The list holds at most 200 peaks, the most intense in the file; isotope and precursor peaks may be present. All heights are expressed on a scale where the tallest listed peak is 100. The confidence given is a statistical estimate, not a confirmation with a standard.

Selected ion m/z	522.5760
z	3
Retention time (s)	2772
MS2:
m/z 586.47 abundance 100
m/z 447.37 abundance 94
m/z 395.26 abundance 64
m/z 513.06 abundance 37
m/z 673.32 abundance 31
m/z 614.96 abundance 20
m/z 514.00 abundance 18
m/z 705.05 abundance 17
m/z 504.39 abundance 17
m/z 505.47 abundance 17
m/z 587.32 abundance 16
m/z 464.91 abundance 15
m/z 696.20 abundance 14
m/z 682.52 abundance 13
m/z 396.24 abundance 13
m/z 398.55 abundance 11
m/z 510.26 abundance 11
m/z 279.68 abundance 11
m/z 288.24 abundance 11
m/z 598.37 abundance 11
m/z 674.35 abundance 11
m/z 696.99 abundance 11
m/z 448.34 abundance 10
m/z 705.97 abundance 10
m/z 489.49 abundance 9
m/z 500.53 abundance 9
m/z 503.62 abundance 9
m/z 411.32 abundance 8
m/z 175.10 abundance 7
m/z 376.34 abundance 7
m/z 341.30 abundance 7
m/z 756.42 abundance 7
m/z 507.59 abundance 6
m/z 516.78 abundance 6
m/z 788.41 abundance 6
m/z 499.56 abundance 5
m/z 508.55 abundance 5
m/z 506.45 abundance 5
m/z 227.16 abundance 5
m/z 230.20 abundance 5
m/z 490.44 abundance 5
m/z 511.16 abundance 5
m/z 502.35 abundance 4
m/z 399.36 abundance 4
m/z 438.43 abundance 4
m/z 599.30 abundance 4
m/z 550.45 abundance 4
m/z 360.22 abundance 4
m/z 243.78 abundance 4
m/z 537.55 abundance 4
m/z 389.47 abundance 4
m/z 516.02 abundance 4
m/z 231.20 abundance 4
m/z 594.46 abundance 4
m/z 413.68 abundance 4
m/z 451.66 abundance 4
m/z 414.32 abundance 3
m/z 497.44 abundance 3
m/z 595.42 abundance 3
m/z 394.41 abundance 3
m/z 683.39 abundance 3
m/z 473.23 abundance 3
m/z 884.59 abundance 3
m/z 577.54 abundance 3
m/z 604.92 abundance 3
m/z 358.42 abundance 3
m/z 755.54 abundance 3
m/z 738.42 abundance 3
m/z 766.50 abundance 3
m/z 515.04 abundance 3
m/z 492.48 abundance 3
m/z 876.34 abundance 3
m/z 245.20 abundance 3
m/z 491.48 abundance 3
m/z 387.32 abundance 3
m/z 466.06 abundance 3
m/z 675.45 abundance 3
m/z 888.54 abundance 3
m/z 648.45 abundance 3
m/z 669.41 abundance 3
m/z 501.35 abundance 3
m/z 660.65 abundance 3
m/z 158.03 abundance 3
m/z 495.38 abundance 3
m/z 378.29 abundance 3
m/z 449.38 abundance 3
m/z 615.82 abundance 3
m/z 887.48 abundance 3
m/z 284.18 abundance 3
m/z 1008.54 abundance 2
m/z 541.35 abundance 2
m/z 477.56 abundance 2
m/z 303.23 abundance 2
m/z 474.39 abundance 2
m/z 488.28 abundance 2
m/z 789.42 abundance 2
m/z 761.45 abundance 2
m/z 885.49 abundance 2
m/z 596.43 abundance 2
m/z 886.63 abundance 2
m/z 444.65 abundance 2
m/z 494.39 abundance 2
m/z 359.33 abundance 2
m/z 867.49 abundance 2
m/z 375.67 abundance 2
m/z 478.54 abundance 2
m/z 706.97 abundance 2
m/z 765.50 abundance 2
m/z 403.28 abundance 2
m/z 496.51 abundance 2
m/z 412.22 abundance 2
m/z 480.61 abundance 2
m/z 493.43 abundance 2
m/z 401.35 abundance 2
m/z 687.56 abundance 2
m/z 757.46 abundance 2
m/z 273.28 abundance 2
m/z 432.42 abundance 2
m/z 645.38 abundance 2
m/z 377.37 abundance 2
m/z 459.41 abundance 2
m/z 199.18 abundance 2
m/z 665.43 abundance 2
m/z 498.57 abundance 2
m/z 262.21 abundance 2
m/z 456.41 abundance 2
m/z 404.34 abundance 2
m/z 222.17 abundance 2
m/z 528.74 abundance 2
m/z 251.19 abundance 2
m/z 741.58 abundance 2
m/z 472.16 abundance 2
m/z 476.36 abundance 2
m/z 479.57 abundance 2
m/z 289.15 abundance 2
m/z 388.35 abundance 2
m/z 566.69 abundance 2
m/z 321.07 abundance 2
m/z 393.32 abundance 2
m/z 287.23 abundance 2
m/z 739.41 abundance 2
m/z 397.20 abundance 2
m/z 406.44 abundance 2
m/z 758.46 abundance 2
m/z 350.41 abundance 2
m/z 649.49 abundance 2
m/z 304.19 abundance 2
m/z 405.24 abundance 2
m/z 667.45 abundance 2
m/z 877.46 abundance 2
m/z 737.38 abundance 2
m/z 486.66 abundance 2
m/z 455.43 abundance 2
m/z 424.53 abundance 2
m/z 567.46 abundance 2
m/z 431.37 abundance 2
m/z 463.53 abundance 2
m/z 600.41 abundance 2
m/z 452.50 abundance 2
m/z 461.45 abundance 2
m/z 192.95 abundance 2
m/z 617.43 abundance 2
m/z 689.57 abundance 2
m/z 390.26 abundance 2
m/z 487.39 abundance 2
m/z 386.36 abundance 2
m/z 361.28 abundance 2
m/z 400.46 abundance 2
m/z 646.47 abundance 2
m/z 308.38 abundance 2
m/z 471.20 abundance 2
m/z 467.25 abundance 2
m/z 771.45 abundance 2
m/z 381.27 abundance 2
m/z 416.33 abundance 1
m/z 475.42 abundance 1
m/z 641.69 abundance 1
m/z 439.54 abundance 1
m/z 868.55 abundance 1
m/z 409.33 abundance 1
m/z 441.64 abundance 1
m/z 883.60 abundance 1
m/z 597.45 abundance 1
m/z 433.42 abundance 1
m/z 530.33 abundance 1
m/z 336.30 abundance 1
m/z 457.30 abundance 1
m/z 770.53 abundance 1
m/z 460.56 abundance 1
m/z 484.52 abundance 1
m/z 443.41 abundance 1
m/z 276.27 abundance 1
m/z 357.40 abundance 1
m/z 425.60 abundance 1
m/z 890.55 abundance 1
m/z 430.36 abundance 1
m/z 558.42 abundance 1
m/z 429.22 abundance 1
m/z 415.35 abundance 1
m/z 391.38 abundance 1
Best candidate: (tmt)-GRDGYDYDGYR (confidence 0.99)
Mods: a TMT 6/10/11-plex tag on the N-terminus | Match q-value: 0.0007 | Protein: Serine/arginine-rich splicing factor 1 (SRSF1, Q07955) | Protein's organism: Homo sapiens | Precursor neutral mass: 1564.706 Da | Termini: one end was not made by the enzyme | Stretches of unproven order: G1-D3, G4-Y5
Assignments: 175.10 y1, 279.68 b3^2+, 395.26 y3, 396.24 y3 isotope, 447.37 b6^2+, 510.26 y4, 511.16 y4 isotope, 586.47 b8^2+, 598.37 b4-17, 599.30 b4-17 isotope, 614.96 b9^2+, 673.32 y5, 674.35 y5 isotope, 696.20 b10^2+, 788.41 y6, 789.42 y6 isotope

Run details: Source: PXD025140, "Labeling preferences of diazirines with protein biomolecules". Sampled organism(s): Homo sapiens. Conditions of this sample: strain: SK-N-SH; material: cells; extract: streptavidin enrichment of probe-labelled proteins, tryptic peptides; fraction: fraction 1. The enzyme used for digestion was trypsin. Fragmentation by CID; spectra measured on Orbitrap Fusion. Fragment tolerance: 0.5 m/z.